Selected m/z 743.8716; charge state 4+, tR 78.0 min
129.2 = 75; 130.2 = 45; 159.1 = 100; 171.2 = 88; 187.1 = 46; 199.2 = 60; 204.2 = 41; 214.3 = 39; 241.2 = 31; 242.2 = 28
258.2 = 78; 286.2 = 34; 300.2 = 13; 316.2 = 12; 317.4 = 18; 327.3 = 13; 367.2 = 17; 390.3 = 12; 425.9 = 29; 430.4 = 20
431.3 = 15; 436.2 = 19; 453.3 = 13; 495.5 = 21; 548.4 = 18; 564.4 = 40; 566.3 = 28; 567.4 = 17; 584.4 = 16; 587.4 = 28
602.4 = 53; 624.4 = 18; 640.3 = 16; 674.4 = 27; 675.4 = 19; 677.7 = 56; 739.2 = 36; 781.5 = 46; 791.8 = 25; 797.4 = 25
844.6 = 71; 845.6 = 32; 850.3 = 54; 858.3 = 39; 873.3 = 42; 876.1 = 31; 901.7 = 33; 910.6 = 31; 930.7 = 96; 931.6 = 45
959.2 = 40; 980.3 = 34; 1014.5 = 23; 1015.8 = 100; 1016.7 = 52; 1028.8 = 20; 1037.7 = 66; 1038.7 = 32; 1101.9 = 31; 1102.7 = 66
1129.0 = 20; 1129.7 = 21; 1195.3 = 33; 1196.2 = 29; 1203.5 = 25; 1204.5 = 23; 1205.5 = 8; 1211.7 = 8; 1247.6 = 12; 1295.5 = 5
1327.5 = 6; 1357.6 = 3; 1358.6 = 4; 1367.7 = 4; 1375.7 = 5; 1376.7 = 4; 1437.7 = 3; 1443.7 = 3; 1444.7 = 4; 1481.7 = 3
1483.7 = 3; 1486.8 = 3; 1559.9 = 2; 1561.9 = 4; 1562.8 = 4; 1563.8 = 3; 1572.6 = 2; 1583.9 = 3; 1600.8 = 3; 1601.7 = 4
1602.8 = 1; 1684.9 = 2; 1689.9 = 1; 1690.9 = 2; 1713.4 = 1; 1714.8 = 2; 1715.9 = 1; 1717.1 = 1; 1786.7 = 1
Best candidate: QLAASLWEDVGLQWQKENEEDLKDK
ID confidence: 99%
Other candidates: nothing close
PTMs: none
Chemical formula: C131H202N34O45
Theoretical neutral mass: 2971.4563 Da
Mass error: +0.3 ppm
Explained intensity: 30%
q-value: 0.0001
From protein: Dynein axonemal assembly factor 5 (DNAAF5, Q86Y56)
Protein positions: 303-327
Precursor neutral mass: 2971.457 Da
Stretches of unproven order: Q1-A4, S5-L6, G11-L12, K16-N18, E19-L22, K23-K25
What each peak is: y1-18 = 129.2 | immonium W = 159.1 | a2 = 214.3 | b4-17 = 367.2 | y3 = 390.3 | b5-18 = 453.3 | b6-18 = 566.3 | b6 = 584.4 | y10(2+) = 624.4 | y12(2+) = 781.5 | y19(3+) = 797.4 | y7 = 876.1 | y15(2+) = 930.7 | y16(2+) = 980.3 | b9 = 1014.5 | y17-18(2+) = 1028.8 | y17(2+) = 1037.7 | y18(2+) = 1101.9 | y19(2+) = 1195.3 | y10 = 1247.6 | y21(2+) = 1295.5 | y11-17 = 1358.6 | y11 = 1375.7 | y11 M+1 = 1376.7 | y12 = 1561.9 | y12 M+1 = 1562.8 | y13 = 1689.9 | y13 M+1 = 1690.9

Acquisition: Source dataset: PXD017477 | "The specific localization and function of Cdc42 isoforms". Species of origin: Homo sapiens. Recorded for this sample: strain: HEK; material: cell lysate; extract: GFP-Trap immunoprecipitation, on-bead trypsin/LysC digest; time: 2 days after transfection. The protease here was trypsin. The peptide ions were fragmented by HCD; the mass spectrometer was Orbitrap Fusion. Expect fragment mass errors of up to 0.5 m/z.